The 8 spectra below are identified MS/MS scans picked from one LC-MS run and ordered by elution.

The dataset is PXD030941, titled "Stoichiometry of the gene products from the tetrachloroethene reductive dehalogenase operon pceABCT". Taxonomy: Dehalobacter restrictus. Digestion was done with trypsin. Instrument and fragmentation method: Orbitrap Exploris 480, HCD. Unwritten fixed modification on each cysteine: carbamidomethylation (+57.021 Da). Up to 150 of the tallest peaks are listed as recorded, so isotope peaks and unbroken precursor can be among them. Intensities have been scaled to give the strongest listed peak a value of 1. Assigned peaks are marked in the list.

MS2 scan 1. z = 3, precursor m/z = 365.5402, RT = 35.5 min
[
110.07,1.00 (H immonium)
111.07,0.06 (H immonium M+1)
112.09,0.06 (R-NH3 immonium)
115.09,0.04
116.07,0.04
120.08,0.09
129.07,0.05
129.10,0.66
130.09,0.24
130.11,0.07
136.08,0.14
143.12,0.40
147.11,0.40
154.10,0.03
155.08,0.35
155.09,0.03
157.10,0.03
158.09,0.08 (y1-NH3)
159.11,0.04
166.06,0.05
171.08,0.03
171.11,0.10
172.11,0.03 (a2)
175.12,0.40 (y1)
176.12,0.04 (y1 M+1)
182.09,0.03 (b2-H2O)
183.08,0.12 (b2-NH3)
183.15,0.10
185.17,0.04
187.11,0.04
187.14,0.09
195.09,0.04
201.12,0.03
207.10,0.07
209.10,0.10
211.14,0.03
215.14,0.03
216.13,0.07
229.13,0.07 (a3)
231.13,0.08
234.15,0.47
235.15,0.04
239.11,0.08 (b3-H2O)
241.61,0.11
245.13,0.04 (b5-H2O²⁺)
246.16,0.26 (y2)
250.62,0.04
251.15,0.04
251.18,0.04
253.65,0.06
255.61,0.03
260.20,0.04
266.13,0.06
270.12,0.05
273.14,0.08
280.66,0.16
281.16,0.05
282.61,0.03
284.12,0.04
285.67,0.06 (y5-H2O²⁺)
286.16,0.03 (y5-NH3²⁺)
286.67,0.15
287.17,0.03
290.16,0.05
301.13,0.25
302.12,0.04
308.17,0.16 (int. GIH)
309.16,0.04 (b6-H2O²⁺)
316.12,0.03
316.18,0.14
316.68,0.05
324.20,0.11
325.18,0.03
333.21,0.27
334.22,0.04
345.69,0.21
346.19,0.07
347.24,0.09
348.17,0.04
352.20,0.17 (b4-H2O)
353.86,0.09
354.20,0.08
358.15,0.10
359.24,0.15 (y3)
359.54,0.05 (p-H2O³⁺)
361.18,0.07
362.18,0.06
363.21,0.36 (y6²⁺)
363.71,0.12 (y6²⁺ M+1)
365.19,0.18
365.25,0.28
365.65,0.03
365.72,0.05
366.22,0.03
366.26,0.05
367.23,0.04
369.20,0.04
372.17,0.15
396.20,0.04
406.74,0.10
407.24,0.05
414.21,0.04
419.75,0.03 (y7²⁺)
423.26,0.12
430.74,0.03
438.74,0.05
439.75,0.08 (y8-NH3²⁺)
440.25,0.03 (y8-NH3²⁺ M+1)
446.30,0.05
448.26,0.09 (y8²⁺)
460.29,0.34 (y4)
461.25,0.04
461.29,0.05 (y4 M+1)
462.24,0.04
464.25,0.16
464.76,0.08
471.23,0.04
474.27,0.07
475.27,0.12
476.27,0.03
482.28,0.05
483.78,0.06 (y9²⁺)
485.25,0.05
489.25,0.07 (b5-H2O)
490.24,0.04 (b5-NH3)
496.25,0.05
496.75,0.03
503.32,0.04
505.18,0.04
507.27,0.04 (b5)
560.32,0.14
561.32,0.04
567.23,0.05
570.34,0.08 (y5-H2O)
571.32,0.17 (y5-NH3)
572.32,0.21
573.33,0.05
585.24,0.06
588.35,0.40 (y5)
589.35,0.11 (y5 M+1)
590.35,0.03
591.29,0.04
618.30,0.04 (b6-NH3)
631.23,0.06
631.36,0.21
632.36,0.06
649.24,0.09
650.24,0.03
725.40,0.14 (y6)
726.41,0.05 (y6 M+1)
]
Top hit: QAGIHQTIAR
Reliability: firm, 99%
Could also be: nothing close
Theoretical neutral mass: 1093.5992 Da | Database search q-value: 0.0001 | Precursor neutral mass: 1093.599 Da
Probably co-isolated: YHGM[Oxidation]SGIVSK, charge 3, m/z 365.51; its peaks: 147.11 y1, 234.15 y2, 301.13 b2, 333.21 y3, 358.15 b3, 446.30 y4, 503.32 y5, 505.18 b4, 590.35 y6, 649.24 b6

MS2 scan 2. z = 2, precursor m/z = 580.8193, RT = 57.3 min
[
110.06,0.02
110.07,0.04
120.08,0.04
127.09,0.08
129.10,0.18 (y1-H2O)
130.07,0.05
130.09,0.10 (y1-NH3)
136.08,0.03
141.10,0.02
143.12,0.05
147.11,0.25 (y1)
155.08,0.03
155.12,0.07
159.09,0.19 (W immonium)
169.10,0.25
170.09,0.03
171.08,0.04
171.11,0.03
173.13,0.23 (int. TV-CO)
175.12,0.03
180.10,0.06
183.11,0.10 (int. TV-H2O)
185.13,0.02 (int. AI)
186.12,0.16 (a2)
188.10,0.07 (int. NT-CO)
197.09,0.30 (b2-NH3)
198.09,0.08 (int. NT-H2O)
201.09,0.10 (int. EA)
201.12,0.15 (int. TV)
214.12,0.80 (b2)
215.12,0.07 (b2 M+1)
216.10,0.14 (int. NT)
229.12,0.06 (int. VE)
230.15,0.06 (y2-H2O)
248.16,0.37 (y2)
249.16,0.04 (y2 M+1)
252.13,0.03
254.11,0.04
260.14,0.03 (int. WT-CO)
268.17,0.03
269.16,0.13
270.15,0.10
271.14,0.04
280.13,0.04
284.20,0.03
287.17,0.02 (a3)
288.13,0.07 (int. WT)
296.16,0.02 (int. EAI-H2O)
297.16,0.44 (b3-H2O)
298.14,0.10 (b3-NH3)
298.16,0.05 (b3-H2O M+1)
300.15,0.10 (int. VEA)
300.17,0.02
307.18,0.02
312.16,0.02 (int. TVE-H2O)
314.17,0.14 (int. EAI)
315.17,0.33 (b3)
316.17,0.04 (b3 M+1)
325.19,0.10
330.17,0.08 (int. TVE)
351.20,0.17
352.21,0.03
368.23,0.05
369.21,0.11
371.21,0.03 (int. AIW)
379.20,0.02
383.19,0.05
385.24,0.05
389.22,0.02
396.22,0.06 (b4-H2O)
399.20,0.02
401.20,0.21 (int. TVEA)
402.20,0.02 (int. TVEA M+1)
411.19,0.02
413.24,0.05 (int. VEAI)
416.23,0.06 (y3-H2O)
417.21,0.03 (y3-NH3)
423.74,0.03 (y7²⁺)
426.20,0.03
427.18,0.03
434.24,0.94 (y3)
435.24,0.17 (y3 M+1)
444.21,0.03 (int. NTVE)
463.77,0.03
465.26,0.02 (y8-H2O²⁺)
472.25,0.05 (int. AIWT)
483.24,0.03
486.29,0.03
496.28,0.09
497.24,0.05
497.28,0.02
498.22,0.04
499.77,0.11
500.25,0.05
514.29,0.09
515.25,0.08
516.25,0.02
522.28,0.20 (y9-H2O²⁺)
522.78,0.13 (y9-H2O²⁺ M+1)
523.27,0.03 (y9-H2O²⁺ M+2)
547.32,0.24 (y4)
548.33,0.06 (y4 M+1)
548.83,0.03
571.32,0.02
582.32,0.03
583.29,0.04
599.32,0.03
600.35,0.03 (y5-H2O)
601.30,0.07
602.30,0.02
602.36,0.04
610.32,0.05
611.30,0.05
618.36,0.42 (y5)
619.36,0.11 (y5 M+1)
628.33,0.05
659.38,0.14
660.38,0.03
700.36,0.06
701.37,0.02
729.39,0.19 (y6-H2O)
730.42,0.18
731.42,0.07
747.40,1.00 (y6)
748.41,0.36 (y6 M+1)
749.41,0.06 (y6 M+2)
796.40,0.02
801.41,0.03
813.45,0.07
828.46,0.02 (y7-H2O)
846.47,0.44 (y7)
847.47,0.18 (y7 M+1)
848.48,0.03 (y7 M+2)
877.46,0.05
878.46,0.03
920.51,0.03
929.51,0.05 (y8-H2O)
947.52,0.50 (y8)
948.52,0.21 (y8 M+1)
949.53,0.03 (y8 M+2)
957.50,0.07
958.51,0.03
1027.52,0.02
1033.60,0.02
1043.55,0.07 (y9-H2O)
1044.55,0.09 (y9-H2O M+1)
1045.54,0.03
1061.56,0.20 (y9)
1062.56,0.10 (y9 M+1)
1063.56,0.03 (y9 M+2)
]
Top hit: VNTVEAIWTK
Reliability: firm, 99%
Could also be: nothing close
Theoretical neutral mass: 1159.6237 Da | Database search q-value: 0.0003 | Precursor neutral mass: 1159.624 Da
Probably co-isolated: GIIM[Oxidation]AGGGSLLR, charge 2, m/z 580.83; its peaks: 171.11 b2, 175.12 y1, 284.20 b3, 602.36 y6, 659.38 y7, 730.42 y8, 877.46 y9

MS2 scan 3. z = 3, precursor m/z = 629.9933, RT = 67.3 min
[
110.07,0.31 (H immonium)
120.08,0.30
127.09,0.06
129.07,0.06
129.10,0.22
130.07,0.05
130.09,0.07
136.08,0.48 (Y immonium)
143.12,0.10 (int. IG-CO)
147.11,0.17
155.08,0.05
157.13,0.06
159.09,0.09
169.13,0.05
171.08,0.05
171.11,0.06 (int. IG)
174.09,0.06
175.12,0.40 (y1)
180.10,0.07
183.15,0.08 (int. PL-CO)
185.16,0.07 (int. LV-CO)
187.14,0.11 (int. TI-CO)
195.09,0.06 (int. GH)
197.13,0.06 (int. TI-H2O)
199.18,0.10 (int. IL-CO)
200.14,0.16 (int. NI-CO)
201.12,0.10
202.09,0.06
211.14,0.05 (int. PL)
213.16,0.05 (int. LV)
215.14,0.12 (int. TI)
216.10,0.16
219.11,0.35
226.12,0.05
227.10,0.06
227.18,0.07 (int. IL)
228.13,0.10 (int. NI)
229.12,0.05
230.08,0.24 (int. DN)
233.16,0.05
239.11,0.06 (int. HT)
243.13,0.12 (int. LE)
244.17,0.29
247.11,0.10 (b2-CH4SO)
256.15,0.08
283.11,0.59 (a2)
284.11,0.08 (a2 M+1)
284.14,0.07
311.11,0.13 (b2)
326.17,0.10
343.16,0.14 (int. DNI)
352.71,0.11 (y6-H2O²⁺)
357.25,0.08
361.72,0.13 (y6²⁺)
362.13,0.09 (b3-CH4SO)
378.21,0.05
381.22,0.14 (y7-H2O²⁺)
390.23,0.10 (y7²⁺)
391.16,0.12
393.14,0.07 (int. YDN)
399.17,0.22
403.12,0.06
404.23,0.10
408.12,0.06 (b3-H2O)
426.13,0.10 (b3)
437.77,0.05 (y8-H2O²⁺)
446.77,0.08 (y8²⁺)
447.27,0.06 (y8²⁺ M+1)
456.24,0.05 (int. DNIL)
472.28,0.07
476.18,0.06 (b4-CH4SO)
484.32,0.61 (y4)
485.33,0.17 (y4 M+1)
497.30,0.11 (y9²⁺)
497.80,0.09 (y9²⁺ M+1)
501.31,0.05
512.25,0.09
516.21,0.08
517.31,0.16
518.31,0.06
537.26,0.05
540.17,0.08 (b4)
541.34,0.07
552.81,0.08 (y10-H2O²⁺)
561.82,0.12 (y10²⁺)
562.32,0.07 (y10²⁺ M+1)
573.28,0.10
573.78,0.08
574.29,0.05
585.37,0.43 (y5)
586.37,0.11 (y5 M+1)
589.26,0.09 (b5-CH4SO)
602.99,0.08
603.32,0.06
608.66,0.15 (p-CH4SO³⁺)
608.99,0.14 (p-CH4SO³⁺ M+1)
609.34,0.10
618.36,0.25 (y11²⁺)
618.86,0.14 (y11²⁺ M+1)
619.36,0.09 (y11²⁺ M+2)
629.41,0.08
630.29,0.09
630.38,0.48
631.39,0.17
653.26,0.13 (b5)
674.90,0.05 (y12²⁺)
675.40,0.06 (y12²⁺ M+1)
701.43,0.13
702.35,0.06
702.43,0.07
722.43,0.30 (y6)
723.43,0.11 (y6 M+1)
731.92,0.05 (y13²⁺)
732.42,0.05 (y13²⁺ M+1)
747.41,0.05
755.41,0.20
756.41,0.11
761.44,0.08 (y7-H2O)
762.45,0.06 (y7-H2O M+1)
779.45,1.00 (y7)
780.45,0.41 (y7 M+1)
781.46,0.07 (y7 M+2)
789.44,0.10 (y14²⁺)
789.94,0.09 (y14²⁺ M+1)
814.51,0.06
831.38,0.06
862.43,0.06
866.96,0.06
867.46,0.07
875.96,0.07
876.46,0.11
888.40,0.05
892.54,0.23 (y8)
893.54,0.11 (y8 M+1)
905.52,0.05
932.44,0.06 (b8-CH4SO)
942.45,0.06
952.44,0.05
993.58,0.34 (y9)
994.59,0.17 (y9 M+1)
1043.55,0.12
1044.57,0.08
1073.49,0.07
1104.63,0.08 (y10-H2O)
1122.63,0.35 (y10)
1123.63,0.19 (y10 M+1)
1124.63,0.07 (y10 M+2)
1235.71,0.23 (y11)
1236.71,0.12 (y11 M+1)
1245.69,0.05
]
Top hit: M[Oxidation]YDNILETIGHTPLVR
Reliability: firm, 99%
Could also be: nothing close
Theoretical neutral mass: 1886.9560 Da | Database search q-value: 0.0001 | Precursor neutral mass: 1886.958 Da

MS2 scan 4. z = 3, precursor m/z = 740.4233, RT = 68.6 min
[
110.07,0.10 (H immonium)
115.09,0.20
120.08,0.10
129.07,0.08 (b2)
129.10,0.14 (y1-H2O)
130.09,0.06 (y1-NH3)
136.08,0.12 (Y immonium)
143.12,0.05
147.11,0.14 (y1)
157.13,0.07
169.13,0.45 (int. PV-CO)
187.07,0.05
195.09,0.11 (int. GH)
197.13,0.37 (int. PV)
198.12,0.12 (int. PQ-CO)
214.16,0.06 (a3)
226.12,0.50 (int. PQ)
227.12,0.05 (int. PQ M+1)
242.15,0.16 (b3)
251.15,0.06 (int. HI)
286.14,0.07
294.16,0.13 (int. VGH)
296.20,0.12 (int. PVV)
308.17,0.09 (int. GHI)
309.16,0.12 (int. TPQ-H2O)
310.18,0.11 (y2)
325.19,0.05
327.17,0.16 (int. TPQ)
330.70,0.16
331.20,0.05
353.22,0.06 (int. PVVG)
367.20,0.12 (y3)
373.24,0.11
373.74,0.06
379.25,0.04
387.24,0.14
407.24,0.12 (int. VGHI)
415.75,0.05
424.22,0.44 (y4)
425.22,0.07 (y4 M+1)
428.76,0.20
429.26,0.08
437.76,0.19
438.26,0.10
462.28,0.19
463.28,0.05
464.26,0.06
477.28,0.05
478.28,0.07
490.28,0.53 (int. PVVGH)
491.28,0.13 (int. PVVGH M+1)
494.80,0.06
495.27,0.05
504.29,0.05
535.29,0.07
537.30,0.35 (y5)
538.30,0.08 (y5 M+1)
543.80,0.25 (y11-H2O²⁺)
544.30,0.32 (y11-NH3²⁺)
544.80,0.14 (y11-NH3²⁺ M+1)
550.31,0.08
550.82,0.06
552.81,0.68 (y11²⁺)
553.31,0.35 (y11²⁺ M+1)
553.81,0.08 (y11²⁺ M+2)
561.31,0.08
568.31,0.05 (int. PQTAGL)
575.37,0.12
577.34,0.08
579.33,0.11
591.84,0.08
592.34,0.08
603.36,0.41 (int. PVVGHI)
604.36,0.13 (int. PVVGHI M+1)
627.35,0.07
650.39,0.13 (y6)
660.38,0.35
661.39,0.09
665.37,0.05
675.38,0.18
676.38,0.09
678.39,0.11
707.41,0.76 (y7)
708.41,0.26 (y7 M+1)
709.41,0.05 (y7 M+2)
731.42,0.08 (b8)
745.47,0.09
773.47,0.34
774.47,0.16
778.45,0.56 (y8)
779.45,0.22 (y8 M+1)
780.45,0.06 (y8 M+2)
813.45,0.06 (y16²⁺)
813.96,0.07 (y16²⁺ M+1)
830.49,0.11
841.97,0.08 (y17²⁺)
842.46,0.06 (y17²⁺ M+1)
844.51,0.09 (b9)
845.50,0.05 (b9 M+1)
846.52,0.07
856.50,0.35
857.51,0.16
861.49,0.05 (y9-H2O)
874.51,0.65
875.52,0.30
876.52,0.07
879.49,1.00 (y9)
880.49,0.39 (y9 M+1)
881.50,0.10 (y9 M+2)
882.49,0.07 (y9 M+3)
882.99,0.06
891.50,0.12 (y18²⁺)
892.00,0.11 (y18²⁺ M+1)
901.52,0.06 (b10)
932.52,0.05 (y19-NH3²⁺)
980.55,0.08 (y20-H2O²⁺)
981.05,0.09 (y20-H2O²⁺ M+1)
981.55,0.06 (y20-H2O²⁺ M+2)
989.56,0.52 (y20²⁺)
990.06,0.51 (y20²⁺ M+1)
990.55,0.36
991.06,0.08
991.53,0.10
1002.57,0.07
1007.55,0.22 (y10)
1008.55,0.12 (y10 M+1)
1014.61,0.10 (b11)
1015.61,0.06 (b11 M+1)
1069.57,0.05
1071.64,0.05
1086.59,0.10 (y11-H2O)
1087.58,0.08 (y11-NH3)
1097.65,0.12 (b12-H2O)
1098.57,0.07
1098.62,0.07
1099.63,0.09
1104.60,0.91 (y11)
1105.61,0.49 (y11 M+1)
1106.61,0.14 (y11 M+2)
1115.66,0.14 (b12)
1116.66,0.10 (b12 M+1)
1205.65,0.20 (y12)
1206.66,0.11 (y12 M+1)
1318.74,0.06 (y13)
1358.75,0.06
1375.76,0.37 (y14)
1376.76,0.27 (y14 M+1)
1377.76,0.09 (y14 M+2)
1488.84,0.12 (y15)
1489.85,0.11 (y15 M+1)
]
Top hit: AGIPVVGHIGLTPQTAGLLGGYK
Reliability: firm, 99%
Could also be: nothing close
Theoretical neutral mass: 2218.2474 Da | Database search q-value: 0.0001 | Precursor neutral mass: 2218.248 Da

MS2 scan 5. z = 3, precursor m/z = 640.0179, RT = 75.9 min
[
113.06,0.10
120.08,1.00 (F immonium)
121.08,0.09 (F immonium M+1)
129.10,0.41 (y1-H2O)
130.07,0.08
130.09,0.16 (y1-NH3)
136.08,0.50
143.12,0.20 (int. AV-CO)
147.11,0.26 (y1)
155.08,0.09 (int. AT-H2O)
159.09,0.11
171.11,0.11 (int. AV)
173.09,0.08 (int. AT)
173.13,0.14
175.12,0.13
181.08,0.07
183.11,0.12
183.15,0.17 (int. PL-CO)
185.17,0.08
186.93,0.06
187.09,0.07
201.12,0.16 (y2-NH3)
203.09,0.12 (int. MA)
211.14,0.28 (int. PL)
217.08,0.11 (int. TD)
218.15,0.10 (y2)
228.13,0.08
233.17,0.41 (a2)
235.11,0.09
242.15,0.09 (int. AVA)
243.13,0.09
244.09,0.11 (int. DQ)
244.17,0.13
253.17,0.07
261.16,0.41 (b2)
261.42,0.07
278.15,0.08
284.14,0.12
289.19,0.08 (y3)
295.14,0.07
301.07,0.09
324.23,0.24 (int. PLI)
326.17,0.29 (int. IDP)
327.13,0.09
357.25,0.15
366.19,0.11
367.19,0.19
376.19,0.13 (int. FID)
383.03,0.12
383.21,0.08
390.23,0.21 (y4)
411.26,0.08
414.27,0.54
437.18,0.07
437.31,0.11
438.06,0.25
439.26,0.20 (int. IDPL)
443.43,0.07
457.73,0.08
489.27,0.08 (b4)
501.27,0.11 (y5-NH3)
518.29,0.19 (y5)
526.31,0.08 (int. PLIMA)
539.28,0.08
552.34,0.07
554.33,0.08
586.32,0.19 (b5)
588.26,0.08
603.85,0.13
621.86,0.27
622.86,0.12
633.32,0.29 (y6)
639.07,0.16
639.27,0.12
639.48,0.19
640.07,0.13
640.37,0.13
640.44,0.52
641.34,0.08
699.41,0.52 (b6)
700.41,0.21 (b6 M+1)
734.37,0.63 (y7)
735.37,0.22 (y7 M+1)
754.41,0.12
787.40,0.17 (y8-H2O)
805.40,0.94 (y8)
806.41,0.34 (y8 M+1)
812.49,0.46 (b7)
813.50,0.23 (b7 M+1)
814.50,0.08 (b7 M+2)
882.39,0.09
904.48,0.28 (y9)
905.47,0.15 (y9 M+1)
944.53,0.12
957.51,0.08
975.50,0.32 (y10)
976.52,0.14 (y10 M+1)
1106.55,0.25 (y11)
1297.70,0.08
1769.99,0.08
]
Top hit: IFIDPLIMAVATDQTAAK
Reliability: firm, 99%
Could also be: nothing close
Theoretical neutral mass: 1917.0281 Da | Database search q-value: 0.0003 | Precursor neutral mass: 1917.032 Da

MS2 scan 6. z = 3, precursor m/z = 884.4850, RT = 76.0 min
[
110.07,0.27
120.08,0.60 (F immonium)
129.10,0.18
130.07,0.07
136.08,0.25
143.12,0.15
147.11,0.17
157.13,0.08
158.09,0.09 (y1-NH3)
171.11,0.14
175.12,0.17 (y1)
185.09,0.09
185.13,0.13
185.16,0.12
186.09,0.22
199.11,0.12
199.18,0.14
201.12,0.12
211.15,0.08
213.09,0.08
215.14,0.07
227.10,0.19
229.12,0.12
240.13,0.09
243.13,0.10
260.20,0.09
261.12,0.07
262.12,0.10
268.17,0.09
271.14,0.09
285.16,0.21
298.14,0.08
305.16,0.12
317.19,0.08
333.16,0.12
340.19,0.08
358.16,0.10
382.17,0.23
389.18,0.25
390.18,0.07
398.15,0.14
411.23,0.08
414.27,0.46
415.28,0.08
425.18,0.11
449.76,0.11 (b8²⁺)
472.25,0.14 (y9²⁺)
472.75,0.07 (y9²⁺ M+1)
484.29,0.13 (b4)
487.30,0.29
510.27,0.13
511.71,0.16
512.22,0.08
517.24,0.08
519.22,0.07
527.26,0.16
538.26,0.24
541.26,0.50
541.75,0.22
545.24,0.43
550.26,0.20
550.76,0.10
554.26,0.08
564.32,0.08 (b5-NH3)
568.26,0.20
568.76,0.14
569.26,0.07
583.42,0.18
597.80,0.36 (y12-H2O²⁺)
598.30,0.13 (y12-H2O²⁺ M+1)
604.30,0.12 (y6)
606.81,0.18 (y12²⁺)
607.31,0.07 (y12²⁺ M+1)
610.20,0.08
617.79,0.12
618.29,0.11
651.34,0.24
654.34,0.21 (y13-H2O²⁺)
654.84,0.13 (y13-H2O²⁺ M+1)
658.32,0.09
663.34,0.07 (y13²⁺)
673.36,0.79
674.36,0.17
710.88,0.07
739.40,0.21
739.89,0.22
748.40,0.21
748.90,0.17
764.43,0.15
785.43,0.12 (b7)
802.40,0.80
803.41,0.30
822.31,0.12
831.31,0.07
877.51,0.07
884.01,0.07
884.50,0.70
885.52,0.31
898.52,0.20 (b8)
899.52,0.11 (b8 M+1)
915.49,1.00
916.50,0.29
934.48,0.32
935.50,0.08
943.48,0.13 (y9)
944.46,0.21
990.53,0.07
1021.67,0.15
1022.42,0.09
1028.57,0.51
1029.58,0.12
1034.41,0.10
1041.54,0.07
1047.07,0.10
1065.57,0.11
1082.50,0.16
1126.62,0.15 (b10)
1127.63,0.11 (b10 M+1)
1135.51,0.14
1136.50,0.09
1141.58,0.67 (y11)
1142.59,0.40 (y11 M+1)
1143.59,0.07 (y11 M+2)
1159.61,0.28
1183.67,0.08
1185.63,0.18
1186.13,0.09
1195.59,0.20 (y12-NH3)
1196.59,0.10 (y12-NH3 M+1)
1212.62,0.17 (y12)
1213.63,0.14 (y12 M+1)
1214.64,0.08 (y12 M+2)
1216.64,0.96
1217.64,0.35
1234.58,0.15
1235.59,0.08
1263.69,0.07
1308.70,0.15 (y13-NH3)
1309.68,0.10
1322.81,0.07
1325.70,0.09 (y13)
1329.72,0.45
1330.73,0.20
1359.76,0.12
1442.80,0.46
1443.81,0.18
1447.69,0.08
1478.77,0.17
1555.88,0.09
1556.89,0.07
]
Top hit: RLDVPFGILDLSLAPTPEIGDSVAR
Reliability: good, 90%
Could also be: nothing close
Theoretical neutral mass: 2650.4330 Da | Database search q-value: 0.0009 | Precursor neutral mass: 2650.433 Da
Probably co-isolated: AGGFIAETPIDIPIILK, charge 2, m/z 884.52; its peaks: 147.11 y1, 186.09 b3, 260.20 y2, 333.16 b4, 583.42 y5, 1021.67 y9

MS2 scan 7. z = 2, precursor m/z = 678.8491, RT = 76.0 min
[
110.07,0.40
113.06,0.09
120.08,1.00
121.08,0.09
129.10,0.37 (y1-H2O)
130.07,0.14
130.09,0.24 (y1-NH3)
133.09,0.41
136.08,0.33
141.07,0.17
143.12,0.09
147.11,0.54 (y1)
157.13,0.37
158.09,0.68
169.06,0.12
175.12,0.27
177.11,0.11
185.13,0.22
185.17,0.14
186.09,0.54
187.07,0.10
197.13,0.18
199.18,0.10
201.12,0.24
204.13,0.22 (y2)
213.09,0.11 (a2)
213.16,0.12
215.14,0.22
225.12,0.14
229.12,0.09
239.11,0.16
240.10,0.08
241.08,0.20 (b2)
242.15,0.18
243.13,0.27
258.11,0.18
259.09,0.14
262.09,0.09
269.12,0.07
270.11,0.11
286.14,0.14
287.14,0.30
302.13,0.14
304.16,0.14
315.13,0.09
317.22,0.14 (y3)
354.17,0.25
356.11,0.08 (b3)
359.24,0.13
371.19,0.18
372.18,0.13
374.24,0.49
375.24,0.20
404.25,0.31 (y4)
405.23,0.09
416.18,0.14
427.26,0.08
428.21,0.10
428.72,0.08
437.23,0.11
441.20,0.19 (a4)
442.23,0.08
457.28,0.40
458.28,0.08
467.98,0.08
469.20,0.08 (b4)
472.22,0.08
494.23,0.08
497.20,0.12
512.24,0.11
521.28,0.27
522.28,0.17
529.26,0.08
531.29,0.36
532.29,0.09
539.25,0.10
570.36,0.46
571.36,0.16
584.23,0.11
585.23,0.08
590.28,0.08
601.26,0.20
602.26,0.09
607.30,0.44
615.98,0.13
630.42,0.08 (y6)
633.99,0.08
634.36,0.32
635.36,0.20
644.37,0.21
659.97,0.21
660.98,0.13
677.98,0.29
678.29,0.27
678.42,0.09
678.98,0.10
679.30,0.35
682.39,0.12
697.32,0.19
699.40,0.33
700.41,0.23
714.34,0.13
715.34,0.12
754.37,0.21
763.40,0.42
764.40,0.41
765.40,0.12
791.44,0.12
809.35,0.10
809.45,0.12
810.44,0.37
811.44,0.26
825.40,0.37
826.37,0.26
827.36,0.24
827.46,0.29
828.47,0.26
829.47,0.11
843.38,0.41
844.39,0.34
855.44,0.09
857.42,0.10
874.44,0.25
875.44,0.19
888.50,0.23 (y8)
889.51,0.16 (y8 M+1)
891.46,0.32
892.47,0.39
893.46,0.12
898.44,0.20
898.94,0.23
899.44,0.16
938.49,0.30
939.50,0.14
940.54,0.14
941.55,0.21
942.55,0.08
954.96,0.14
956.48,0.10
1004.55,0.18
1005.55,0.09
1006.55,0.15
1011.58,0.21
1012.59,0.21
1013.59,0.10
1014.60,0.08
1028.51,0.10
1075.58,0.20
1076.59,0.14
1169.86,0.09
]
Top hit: [Gln->pyro-Glu]-QEDIEELLSLGK
Reliability: good, 90%
Could also be: nothing close
Theoretical neutral mass: 1355.6820 Da | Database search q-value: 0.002 | Precursor neutral mass: 1355.684 Da
Probably co-isolated: SDVINQINNVLAFPGMFR, charge 3, m/z 679.02; its peaks: 175.12 y1, 302.13 b3, 529.26 b5, 607.30 y5, 754.37 y6, 825.40 y7, 938.49 y8

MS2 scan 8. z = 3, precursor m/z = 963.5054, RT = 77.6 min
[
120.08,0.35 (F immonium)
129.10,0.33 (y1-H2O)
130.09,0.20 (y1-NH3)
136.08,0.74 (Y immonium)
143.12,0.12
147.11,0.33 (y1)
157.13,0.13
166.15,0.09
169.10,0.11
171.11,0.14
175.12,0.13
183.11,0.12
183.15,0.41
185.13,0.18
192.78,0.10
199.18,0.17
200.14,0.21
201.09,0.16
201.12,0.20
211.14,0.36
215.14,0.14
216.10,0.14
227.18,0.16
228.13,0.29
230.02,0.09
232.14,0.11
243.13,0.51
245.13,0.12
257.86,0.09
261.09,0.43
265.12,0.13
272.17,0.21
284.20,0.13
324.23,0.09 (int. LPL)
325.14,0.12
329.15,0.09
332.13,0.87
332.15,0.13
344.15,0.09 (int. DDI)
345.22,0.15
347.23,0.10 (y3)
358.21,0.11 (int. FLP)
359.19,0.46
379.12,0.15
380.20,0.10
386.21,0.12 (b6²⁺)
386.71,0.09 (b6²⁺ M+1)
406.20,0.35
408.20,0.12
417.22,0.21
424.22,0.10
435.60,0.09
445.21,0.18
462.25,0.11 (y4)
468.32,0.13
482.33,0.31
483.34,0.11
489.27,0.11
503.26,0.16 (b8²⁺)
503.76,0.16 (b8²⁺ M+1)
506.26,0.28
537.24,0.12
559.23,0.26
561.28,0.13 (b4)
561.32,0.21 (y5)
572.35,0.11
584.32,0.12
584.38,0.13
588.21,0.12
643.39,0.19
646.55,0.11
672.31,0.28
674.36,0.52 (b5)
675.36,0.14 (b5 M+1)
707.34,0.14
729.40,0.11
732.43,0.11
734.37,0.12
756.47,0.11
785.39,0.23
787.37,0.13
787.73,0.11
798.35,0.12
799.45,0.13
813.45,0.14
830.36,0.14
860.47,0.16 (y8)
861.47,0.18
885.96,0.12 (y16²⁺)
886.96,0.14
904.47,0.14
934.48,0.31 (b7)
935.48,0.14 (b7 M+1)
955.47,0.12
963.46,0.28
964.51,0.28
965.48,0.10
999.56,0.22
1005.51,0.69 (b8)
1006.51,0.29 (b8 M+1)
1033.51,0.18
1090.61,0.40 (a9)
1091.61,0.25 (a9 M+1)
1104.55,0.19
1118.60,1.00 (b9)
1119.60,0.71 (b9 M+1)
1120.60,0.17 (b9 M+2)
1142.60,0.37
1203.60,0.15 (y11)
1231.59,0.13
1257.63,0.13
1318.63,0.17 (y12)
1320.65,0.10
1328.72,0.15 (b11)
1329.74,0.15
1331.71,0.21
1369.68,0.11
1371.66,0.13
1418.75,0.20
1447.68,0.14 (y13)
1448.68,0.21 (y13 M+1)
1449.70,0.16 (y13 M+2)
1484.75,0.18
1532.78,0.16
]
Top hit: REQFLPYALPLIEDDDIEAVVDSLK
Reliability: firm, 99%
Could also be: nothing close
Theoretical neutral mass: 2887.4855 Da | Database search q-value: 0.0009 | Precursor neutral mass: 2887.494 Da